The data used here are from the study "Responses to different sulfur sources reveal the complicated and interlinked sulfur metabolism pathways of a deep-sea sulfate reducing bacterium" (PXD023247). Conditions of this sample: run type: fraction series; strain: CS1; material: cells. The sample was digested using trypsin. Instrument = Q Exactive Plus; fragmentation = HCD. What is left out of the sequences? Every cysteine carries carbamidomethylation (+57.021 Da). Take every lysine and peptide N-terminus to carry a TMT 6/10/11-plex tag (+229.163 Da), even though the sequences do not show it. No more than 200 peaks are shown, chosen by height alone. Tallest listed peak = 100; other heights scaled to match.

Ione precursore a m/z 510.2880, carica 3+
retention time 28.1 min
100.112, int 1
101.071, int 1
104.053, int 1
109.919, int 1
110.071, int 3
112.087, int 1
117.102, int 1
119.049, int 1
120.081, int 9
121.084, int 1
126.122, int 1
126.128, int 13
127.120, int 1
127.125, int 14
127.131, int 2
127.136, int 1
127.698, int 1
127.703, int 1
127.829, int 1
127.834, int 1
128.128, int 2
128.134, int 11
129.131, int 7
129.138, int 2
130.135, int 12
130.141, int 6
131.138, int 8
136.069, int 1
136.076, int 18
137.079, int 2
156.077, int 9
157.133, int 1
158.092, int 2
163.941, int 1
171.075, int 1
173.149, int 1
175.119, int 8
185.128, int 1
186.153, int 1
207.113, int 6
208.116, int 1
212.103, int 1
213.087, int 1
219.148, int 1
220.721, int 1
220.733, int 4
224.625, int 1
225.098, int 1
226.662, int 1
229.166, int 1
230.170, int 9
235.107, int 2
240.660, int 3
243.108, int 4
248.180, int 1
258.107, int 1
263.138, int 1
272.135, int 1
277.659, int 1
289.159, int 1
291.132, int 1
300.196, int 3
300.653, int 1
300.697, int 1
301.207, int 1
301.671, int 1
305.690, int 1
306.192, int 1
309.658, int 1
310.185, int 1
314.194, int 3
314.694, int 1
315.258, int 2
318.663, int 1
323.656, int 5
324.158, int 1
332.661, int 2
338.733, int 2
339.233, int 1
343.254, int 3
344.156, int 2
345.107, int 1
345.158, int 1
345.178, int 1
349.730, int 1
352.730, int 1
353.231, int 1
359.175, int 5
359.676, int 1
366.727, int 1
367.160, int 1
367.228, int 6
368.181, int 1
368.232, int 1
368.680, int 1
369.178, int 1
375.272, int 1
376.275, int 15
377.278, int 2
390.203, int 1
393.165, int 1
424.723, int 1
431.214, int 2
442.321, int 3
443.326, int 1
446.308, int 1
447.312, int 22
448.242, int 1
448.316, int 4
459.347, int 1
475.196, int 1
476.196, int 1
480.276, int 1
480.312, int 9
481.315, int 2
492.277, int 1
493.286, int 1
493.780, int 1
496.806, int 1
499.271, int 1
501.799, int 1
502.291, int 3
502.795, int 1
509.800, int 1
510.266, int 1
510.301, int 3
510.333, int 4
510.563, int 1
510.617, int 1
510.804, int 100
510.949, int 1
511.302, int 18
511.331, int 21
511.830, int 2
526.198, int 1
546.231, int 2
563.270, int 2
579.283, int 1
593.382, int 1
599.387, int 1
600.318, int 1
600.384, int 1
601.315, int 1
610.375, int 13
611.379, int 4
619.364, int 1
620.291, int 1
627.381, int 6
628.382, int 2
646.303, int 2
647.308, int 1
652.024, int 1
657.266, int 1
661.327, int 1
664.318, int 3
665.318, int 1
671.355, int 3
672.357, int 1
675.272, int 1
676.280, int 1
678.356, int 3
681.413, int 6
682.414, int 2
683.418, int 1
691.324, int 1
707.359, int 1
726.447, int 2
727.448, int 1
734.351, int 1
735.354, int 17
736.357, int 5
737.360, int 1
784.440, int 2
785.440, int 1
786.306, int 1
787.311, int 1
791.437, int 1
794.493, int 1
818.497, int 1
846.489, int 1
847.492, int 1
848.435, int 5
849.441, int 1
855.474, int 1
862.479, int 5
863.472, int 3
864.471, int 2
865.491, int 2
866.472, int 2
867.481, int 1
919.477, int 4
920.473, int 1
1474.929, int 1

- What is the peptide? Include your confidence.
  1) AM(+15.99)DTALAYAK: 99%

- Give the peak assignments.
  104.053 = M immonium, 126.122 = reporter ion, 126.128 = reporter ion, 127.120 = reporter ion, 127.125 = reporter ion, 127.131 = reporter ion, 127.136 = reporter ion, 128.128 = reporter ion, 128.134 = reporter ion, 129.131 = reporter ion, 129.138 = reporter ion, 130.135 = reporter ion, 130.141 = reporter ion, 131.138 = reporter ion, 136.076 = Y immonium, 137.079 = Y immonium iso1, 230.170 = tag ion, 301.207 = b1, 305.690 = y3++, 306.192 = y3++ iso1, 376.275 = y1, 377.278 = y1 iso1, 447.312 = y2, 448.242 = b2, 448.316 = y2 iso1, 499.271 = b3-CH4SO, 563.270 = b3, 600.318 = b4-CH4SO, 610.375 = y3, 611.379 = y3 iso1, 646.303 = b4-H2O, 647.308 = b4-H2O iso1, 664.318 = b4, 665.318 = b4 iso1, 671.355 = b5-CH4SO, 672.357 = b5-CH4SO iso1, 681.413 = y4, 682.414 = y4 iso1, 683.418 = y4 iso2, 707.359 = a5, 735.354 = b5, 736.357 = b5 iso1, 737.360 = b5 iso2, 784.440 = b6-CH4SO, 785.440 = b6-CH4SO iso1, 794.493 = y5, 848.435 = b6, 849.441 = b6 iso1, 855.474 = b7-CH4SO, 919.477 = b7, 920.473 = b7 iso1

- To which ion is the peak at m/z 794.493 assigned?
  At m/z 794.493 the ion is y5, which denotes the last 5 residues (LAYAK), charge 1+.

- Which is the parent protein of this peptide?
  Ketol-acid reductoisomerase (NADP(+)) (ilvC, A0A6P1ZGI2), residues 159 to 168.

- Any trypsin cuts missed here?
  Zero.